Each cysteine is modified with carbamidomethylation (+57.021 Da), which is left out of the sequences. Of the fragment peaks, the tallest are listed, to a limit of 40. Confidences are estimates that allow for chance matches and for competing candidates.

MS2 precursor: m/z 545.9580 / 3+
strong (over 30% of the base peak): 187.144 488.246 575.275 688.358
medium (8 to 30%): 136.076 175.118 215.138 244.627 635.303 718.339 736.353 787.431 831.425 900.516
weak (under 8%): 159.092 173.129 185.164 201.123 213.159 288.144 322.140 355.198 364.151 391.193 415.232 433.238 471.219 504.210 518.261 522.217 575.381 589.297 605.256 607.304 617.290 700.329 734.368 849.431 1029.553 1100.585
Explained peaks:
y1 175.118
y3 391.193
y4 488.246
y4^2+ 244.627
y5 575.275
y5^2+ 288.144
y6 688.358
y7 787.431
y8 900.516
y9 1029.553
y10 1100.585
b2 215.138
b6 607.304
b7 736.353
b8 849.431
y4-NH3 471.219
b4-H2O 355.198
b5-H2O 518.261
b6-H2O 589.297
b7-H2O 718.339
b8-H2O 831.425
a2 187.144
int. IS-CO 173.129
int. LV-CO 185.164
int. IS 201.123
int. LV 213.159
int. SAY 322.140
int. YAE 364.151
imm. Y 136.076
Peptide call: TISAYAELVISPSER
Confidence: 0.99
Mods: none; Elemental formula: C72H118N18O25; Precursor error: +0.4 ppm; Cleavages seen: 10 of 14; From protein: Titin (Ttn, A2ASS6); Observed mass: 1634.852 Da; Stretches of unproven order: T1-I2, S3-Y5, S13-E14

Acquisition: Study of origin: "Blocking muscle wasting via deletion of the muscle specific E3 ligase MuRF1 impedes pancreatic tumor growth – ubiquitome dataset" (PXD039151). Derived from Mus musculus. Experimental condition: material: tibialis anterior muscle (pooled); extract: diGly (K-ε-GG) ubiquitin remnant peptide enrichment. enzyme=trypsin. These are HCD spectra acquired on Orbitrap Fusion Lumos.